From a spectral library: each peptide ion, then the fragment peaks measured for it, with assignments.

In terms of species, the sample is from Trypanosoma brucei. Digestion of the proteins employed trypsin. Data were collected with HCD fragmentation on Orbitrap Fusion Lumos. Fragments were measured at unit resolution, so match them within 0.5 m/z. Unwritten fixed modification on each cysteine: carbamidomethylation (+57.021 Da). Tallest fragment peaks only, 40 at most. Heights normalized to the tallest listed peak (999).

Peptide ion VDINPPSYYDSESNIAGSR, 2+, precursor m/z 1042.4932
mz: 169.12, int: 38
mz: 175.15, int: 36 y1
mz: 185.18, int: 29
mz: 201.14, int: 30
mz: 215.13, int: 60 b2
mz: 228.21, int: 65
mz: 282.20, int: 46
mz: 319.25, int: 51 y3
mz: 328.23, int: 51 b3
mz: 343.16, int: 36
mz: 348.24, int: 36
mz: 390.24, int: 61 y4
mz: 397.31, int: 29
mz: 442.26, int: 41 b4
mz: 445.30, int: 28
mz: 560.36, int: 30
mz: 704.43, int: 60 y7
mz: 723.39, int: 53 b7
mz: 773.58, int: 115 y14++
mz: 813.53, int: 47
mz: 822.20, int: 999 y15++
mz: 822.96, int: 262
mz: 833.50, int: 32 y8
mz: 920.55, int: 153 y9
mz: 921.52, int: 81 y9 13C
mz: 1035.54, int: 118 y10
mz: 1036.51, int: 48 y10 13C
mz: 1198.62, int: 172 y11
mz: 1199.63, int: 101 y11 13C
mz: 1361.66, int: 79 y12
mz: 1362.68, int: 69
mz: 1448.71, int: 95 y13
mz: 1449.70, int: 74
mz: 1545.79, int: 252 y14
mz: 1546.77, int: 210 y14 13C
mz: 1547.76, int: 75
mz: 1625.80, int: 31 y15-NH3
mz: 1642.85, int: 250 y15
mz: 1643.84, int: 218 y15 13C
mz: 1644.83, int: 76
Posterior probability: 0.99